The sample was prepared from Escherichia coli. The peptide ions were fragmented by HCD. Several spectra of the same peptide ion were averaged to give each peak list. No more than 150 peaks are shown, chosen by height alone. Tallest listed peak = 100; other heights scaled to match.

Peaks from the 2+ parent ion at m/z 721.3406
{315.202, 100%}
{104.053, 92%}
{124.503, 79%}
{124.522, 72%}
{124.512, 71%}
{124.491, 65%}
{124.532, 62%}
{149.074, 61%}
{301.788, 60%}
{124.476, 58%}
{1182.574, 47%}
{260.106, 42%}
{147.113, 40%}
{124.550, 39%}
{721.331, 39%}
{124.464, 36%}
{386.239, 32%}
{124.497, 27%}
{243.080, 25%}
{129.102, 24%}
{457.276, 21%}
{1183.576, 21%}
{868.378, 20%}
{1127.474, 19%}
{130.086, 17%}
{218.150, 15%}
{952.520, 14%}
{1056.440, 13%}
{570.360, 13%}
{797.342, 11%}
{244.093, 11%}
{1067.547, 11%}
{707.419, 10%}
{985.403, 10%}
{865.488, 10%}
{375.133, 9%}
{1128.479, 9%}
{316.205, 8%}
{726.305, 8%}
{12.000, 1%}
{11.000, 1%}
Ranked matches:
* MQDDSGTHLAAPAK	99%
Elemental formula: C59H96N18O22S | Calculated monoisotopic mass: 1440.6667 Da | Bonds covered: 11 of 13 | From protein: Xaa-Pro dipeptidase (pepQ, P21165) | Position in protein: 352-365 | Organism: Escherichia coli | Residues the ladder does not order: M1-Q2, G6-T7
Marked peaks: y1 147.113; y2 218.150; y3 315.202; y4 386.239; y5 457.276; y6 570.360; y7 707.419; y9 865.488; y10 952.520; y11 1067.547; y12 1182.574; b2 260.106; b3 375.133; b9 985.403; b10 1056.440; b11 1127.474; y1-H2O 129.102; y1-NH3 130.086; b2-NH3 243.080; precursor^2 721.331; internal-QD 244.093; Imm-M 104.053; y3 13C 316.205; b11 13C 1128.479; y12 13C 1183.576